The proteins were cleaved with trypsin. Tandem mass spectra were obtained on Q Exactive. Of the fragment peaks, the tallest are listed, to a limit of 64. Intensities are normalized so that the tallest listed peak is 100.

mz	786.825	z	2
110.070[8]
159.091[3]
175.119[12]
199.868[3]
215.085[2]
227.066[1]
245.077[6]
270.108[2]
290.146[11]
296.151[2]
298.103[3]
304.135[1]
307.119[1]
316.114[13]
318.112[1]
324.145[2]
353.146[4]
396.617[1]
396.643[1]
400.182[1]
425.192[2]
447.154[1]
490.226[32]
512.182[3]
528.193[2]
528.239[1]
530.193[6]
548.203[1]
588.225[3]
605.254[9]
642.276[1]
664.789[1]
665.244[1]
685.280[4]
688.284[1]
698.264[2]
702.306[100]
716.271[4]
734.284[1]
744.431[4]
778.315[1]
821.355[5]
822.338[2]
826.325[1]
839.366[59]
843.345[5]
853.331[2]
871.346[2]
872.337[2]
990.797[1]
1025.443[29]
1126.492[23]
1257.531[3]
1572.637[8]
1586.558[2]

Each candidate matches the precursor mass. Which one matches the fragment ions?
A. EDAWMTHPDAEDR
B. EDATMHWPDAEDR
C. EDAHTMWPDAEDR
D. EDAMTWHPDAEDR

Selected: D, EDAMTWHPDAEDR. How many b and y ions match? 12 for A, 12 for B, 10 for C and 16 for D.

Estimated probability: 99%
Annotation:
y(1) 175.12
y(2) 290.15
y(4) 490.23
y(5) 605.25
y(6) 702.31
y(7) 839.37
y(8) 1025.44
y(9) 1126.49
y(10) 1257.53
y(11)^2 664.79
b(2) 245.08
b(3) 316.11
b(4) 447.15
b(5) 548.20
b(6) 734.28
b(7) 871.35
y(5)-NH3 588.23
y(6)-NH3 685.28
y(7)-H2O 821.36
y(7)-NH3 822.34
b(2)-H2O 227.07
b(3)-H2O 298.10
b(5)-H2O 530.19
b(6)-H2O 716.27
b(7)-H2O 853.33
a(7) 843.35
p-NH3^2 778.32
p 1572.64
int WH-CO 296.15
int AMT 304.14
int DAM 318.11
int WH 324.15
int TWH 425.19
int PDAED 528.19
imm. H 110.07
imm. W 159.09